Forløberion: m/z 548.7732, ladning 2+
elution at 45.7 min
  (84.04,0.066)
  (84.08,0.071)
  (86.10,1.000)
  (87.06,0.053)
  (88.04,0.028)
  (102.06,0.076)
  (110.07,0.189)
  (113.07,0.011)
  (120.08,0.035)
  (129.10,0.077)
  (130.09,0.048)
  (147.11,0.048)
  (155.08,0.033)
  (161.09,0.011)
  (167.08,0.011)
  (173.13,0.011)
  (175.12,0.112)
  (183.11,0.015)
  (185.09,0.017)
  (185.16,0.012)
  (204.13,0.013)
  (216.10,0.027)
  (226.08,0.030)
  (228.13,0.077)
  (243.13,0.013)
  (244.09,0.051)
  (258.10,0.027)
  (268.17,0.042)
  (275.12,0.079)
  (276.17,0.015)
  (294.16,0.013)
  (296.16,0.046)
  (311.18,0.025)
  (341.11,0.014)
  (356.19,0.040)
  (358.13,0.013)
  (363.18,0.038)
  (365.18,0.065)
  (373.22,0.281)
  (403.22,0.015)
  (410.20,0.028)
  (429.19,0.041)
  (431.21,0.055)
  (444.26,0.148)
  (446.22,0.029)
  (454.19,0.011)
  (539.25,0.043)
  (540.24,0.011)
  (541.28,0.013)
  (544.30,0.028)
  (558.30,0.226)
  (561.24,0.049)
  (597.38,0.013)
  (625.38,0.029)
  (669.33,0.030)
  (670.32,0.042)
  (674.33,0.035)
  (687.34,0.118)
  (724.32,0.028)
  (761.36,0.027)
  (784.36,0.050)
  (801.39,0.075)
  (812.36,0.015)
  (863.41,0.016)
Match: (-17.03)-QALNENAPTR
Conf.: 0.99
Modified residues: cyclisation to pyroglutamate on the N-terminus | Elemental formula: C45H73N15O17 | Error: +0.9 ppm | Share of listed intensity explained: 69% | Bonds covered: 7 of 9 | Protein match: Phosphoglycerate kinase (pgk, P56154) | Position in protein: 108-117
Marked peaks:
y(1) 175.12
y(2) 276.17
y(3) 373.22
y(4) 444.26
y(5) 558.30
y(6) 687.34
y(7) 801.39
b(3) 296.16
b(4) 410.20
b(5) 539.25
b(7) 724.32
y(3)-NH3 356.19
y(5)-NH3 541.28
y(6)-H2O 669.33
y(6)-NH3 670.32
y(7)-NH3 784.36
a(1) 84.04
a(2) 155.08
a(3) 268.17
int(NE-CO) 216.10
int(NE-H2O) 226.08
int(LN) 228.13
int(NE) 244.09
int(NEN) 358.13
imm L/I 86.10
imm N 87.06
imm E 102.06

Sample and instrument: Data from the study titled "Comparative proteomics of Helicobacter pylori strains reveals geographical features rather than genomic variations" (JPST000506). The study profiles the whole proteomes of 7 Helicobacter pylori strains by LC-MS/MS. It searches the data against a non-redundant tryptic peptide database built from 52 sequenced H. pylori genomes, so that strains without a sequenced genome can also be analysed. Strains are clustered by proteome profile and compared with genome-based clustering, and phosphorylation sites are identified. Experimental condition: organism: Helicobacter pylori. Enzyme used for proteolysis: trypsin.